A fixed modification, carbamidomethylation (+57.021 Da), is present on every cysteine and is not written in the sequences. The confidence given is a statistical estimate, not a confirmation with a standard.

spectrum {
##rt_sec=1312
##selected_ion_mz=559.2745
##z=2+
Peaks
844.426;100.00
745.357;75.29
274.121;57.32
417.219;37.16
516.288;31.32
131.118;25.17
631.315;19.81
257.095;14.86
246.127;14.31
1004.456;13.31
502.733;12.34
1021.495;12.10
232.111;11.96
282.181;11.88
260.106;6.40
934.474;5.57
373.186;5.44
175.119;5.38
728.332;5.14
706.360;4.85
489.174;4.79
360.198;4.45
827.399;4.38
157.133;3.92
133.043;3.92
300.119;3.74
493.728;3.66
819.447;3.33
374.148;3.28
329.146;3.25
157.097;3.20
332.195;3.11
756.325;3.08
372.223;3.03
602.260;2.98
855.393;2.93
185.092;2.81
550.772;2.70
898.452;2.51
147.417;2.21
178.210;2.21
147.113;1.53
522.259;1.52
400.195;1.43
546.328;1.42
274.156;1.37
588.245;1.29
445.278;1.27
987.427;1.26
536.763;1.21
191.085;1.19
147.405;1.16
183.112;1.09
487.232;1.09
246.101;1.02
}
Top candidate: LCVNDVGGQR, high, 99%
Modifications: only the fixed ones; Chemical formula: C44H76N16O16S; Explained intensity: 78%; Backbone bonds with an ion: 8 of 9; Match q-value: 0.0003
Fragment assignments:
y8+: 844.426
y7+: 745.357
b2+: 274.121
y4+: 417.219
y5+: 516.288
y6+: 631.315
a2+: 246.127
y9+: 1004.456
y9++: 502.733
internal-CV-CO: 232.111
internal-CV: 260.106
b3+: 373.186
y1+: 175.119
y7-NH3+: 728.332
internal-CVND: 489.174
y3+: 360.198
y8-NH3+: 827.399
C(cam) immonium: 133.043
y9-H2O++: 493.728
internal-CVN: 374.148
internal-VND: 329.146
internal-VG: 157.097
b5+: 602.260
y4-NH3+: 400.195
y9-NH3+: 987.427
b4+: 487.232

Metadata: Conditions of this sample: run type: standard; material: synthetic tryptic peptide pool. Spectra from Orbitrap Fusion ETD, fragmentation method HCD. Origin: chemical peptide synthesis.